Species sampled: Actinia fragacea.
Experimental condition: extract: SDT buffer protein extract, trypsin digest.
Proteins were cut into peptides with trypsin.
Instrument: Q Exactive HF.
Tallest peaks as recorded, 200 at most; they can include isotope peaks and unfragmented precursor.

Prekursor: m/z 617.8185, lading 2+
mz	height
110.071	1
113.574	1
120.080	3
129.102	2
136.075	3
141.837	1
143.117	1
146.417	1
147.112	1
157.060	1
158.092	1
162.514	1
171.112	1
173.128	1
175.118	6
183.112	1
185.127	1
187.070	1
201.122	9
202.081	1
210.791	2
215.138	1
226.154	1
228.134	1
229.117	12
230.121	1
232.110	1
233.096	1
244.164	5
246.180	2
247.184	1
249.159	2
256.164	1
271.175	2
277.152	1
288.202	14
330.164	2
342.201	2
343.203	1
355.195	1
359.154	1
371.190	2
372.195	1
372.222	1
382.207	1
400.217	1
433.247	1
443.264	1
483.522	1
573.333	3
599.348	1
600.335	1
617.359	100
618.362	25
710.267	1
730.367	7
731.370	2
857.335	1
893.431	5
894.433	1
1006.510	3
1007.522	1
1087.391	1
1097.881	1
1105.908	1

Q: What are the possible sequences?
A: {"VELYGTEAQPK": "99%"}

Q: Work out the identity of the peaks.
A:
147.112,y1+
244.164,y2+
372.222,y3+
443.264,y4+
730.367,y7+
893.431,y8+
1006.510,y9+
229.117,b2+
342.201,b3+
129.102,y1-H2O+
226.154,y2-H2O+
355.195,y3-NH3+
201.122,a2+
249.159,LY-CO internal
277.152,LY internal
359.154,GTEA internal
136.075,imm. Y
230.121,b2+ M+1
343.203,b3+ M+1
731.370,y7+ M+1
894.433,y8+ M+1
1007.522,y9+ M+1

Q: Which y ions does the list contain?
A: y1, y2, y3, y4, y7, y8 and y9.

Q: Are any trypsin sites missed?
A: None present.

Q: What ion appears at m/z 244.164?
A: At m/z 244.164 the ion is y2+, which denotes the last 2 residues (PK), charge 1+.

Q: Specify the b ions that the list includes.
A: b2 and b3.